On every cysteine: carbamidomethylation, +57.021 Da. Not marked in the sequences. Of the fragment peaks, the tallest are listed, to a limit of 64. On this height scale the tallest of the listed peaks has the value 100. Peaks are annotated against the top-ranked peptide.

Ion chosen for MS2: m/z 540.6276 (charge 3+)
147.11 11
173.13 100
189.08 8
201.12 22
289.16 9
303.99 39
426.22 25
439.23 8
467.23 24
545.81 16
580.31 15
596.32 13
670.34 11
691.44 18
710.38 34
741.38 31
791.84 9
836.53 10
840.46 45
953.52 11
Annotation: 173.13 = a2 | 840.46 = y7 | 710.38 = y12^2 | 741.38 = y6 | 426.22 = y3 | 467.23 = int(DLTH) | 201.12 = b2 | 545.81 = y9^2 | 596.32 = y10^2 | 953.52 = y8 | 670.34 = y5 | 289.16 = y2
Best match: SLDLTHIVAMIHNR
Probability correct: 99%
PTMs: none
Monoisotopic mass: 1618.8613 Da
Precursor mass error: -0.2 ppm
Precursor neutral mass: 1618.861 Da
Residues whose order the peaks leave open: S1-L2, D3-L4, M10-I11, N13-R14

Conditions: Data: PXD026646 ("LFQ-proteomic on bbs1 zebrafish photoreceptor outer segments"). The specimen is from Danio rerio. Outer segments isolated from dissected retinae, sucrose gradient enrichment, iST kit digestion (trypsin), iRT spike-in; nanoLC C18 (M-Class) on Q Exactive HF-X, DDA top20 HCD, label-free quantification. The sample: material: photoreceptor outer segments (retina); genotype: bbs1 knockout; time: adult, 5 months; extract: sucrose gradient enriched outer segments. Digestion: trypsin. The experiment used HCD for fragmentation.